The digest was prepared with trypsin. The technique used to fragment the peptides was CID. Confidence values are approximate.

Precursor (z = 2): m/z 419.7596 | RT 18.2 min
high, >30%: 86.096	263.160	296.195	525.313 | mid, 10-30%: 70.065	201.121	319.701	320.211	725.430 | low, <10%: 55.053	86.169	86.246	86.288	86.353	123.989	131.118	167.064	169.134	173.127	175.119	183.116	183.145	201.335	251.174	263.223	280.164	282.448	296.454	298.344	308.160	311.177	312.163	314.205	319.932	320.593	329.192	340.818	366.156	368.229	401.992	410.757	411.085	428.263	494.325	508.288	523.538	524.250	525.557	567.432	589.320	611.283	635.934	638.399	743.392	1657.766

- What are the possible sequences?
  1. LSLPVGPR: very strong, 99%

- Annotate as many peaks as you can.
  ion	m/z
Imm-P	70.065
Imm-L/I	86.096
a2	173.127
y1	175.119
b2-H2O	183.116
b2	201.121
y5++	263.160
b3-H2O	296.195
y3-NH3	312.163
b3	314.205
y6++	319.701
y3	329.192
p-H2O++	410.757
y4	428.263
y5-NH3	508.288
y5	525.313
y6	638.399
y7	725.430

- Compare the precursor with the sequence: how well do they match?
  That is an error of -3.1 ppm, since the calculated m/z is 419.7609.

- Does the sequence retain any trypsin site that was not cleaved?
  Count: 0.

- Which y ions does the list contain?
  y1, y3, y4, y5, y6 and y7.